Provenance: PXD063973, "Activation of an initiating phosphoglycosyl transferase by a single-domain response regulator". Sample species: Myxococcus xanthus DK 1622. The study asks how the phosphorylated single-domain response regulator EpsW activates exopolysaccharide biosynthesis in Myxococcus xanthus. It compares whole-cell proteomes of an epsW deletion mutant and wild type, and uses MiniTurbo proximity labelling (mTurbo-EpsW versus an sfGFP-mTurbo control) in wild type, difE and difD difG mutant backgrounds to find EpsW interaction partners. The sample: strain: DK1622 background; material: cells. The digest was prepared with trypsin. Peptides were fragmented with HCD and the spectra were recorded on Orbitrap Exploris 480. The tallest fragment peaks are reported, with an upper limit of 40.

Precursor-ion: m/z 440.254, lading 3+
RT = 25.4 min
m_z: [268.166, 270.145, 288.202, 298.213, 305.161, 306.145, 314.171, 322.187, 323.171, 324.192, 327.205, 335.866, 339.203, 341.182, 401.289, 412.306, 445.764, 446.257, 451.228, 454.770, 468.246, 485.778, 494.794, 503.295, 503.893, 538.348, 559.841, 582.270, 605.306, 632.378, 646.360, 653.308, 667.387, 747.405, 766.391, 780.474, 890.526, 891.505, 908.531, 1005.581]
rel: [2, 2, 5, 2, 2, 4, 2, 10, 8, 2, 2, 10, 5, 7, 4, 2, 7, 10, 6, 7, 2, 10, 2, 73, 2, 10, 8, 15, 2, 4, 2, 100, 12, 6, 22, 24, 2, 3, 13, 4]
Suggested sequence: AELPQLEHIIR
Conf.: firm
Cleavages seen: 8 of 10; Protein's organism: Myxococcus xanthus; Precursor neutral mass: 1317.740 Da; Residues whose order the peaks leave open: A1-E2, I10-R11
Peak identities:
288.202  y2
314.171  b3
335.866  y8+++
339.203  internal LPQ
401.289  y3
445.764  y7-H2O++
446.257  y7-NH3++
451.228  b8-NH3++
454.770  y7++
468.246  internal ELPQ
503.295  y8++
538.348  y4
559.841  y9++
605.306  internal PQLEH
667.387  y5
780.474  y6
890.526  y7-H2O
891.505  y7-NH3
908.531  y7
1005.581  y8